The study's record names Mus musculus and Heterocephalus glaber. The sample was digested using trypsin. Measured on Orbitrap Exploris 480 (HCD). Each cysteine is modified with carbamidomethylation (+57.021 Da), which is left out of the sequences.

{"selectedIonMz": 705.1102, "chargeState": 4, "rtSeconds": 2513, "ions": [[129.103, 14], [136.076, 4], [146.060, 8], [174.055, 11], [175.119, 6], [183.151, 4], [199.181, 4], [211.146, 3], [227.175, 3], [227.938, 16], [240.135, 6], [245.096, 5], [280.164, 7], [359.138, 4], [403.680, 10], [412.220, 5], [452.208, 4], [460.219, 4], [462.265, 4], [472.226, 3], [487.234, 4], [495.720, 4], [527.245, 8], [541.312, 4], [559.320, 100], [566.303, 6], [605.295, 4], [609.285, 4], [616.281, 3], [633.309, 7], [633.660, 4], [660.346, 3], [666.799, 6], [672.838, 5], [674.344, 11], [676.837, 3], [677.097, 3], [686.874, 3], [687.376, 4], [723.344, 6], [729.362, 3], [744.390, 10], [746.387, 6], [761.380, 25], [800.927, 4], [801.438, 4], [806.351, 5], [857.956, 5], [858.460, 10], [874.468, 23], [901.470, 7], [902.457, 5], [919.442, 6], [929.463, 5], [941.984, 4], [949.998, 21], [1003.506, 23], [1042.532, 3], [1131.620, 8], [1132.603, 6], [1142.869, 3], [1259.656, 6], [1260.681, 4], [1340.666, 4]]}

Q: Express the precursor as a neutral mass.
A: 2816.412 Da, which is the difference m/z − 1.00728 multiplied by 4.

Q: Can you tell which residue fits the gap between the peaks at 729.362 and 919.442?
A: Spacing 190.080 -> tryptophan (W) with oxidation to kynurenine, residue mass 190.074.

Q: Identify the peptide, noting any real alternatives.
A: LPM(+15.99)NKEW(+3.99)PSNLDLQKELSDPSSIR (highly likely, 90%)

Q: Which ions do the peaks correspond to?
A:
ion	m/z
y5+	559.320
y7+	761.380
y9+	1003.506
y8+	874.468
y17++	949.998
y6+	674.344
y13++	744.390
y10+	1131.620
int PSNLD	527.245
y5++	280.164
y16++	901.470
y1+	175.119
b12++	723.344
b7+	919.442
y11+	1259.656
y10++	566.303
int PM(+15.99)	245.096
int PM(+15.99)NKEW(+3.99)	806.351
y15++	857.956
int PSNL	412.220
b10++	609.285
y17+++	633.660
y5-H2O+	541.312
y4+	462.265
b7++	460.219
y12++ iso1	687.376
a2+	183.151
y14++	800.927
int PM(+15.99)NK	487.234
int PM(+15.99)N	359.138
y23++++	676.837
int PM(+15.99)NKE	616.281
b2+	211.146
b4+	472.226
b6+	729.362
y12++	686.874